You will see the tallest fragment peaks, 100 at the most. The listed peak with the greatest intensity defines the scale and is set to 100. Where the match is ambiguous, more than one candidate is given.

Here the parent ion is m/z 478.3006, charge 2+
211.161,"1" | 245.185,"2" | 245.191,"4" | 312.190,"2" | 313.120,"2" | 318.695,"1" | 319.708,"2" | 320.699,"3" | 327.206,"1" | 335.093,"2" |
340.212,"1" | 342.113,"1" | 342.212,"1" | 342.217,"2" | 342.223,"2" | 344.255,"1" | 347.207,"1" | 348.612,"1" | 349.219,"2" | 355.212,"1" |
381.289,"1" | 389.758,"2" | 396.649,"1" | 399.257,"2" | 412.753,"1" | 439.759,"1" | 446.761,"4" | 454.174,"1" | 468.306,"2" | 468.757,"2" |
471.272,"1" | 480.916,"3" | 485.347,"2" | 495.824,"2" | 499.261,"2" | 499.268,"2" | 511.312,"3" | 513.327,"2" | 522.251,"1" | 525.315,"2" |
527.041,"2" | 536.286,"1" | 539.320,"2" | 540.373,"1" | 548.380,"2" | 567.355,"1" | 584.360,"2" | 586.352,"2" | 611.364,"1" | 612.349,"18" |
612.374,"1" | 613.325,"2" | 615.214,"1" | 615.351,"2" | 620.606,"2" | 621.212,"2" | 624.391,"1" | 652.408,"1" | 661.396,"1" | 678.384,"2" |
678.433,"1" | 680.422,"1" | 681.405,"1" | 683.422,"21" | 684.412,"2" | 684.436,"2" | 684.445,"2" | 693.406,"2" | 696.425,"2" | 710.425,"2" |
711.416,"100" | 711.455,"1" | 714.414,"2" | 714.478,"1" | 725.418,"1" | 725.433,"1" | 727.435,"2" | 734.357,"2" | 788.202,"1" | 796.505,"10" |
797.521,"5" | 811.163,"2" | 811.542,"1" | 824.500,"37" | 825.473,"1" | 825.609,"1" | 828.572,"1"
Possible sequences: {"SGPRTLVLL": "99%"}
Elemental formula: C43H78N12O12
Calculated monoisotopic mass: 954.5862 Da
Precursor mass error: +0.5 ppm
Intensity explained: 63%
Backbone bonds with an ion: 6 of 8
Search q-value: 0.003
Source protein: Dolichyl-diphosphooligosaccharide--protein glycosyltransferase 48 kDa subunit (Ddost, O54734)
Protein's organism: Mus musculus
Precursor neutral mass: 954.587 Da
Order not shown by the fragments: S1-G2, R4-T5
What each peak is:
  711.416 b7+
  824.500 b8+
  683.422 a7+
  612.349 b6+
  796.505 a8+
  499.261 b5+
  245.185 y2+
  693.406 b7-H2O+
  412.753 b8++
  347.207 b7-H2O++
  714.478 y6+
  811.542 y7+
  344.255 y3+
  355.212 int. PRT
  540.373 y5-H2O+

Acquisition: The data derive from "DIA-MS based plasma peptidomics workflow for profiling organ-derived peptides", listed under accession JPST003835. Sample source (organism): Mus musculus. Sample details: material: liver; extract: endogenous peptide extract. Undigested sample; no protease applied. Data acquired on timsTOF HT.